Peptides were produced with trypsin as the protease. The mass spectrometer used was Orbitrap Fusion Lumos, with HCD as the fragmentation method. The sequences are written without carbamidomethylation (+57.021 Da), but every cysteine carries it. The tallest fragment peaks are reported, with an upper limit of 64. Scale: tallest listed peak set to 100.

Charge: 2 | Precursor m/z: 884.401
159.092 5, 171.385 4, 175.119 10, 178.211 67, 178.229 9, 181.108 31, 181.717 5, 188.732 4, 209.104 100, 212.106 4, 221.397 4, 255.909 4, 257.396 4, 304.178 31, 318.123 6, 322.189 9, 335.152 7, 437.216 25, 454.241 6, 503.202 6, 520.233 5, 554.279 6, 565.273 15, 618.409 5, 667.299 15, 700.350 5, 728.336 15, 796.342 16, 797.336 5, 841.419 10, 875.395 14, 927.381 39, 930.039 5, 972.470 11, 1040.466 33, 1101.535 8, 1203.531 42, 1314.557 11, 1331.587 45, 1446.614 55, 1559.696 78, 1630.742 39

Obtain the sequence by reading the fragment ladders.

The precursor ion (m/z 884.401, charge 2+) has a neutral mass of 1766.787 Da.

y series read C-terminus first; origin at water plus a proton (19.018):
y1 175.119: +156.101 = R
y2 335.152: +160.033 = C(+57.02)
y4 520.233: +185.081 = possibly A + N, or G + Q
y5 667.299: +147.066 = F
y6 796.342: +129.043 = E
y7 927.381: +131.039 = M
y8 1040.466: +113.085 = L/I
y9 1203.531: +163.065 = Y
y10 1331.587: +128.056 = Q
y11 1446.614: +115.027 = D
y12 1559.696: +113.082 = L/I
y13 1630.742: +71.046 = A
Delta mass, final y ion to intact peptide (MH+): 137.05 = H

The b ions, taken from the N-terminus, build up from a proton (1.007):
b2 209.104: +208.097 = possibly A + H
b3 322.189: +113.085 = L/I
b4 437.216: +115.027 = D
b5 565.273: +128.057 = Q
b6 728.336: +163.063 = Y
b7 841.419: +113.083 = L/I
b8 972.470: +131.051 = M

What the steps support is HALDQYLMEF[185.081]CR; they leave the rest open. Mass does not tell L from I, so L stands for either.

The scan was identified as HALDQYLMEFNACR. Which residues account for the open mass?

The gap of 185.081 is NA, calculated 185.080.
Total: 1766.787 Da calculated, 1766.787 Da from the precursor.

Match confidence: 0.99
Fragment assignments: y1 at 175.119, a2 at 181.108, b2 at 209.104, b3-H2O at 304.178, y2-NH3 at 318.123, b3 at 322.189, y2 at 335.152, b4 at 437.216, y4-NH3 at 503.202, y4 at 520.233, b5 at 565.273, y5 at 667.299, b6 at 728.336, y6 at 796.342, b7 at 841.419, parent-H2O²⁺ at 875.395, y7 at 927.381, b8 at 972.470, y8 at 1040.466, y9 at 1203.531, y10-NH3 at 1314.557, y10 at 1331.587, y11 at 1446.614, y12 at 1559.696, y13 at 1630.742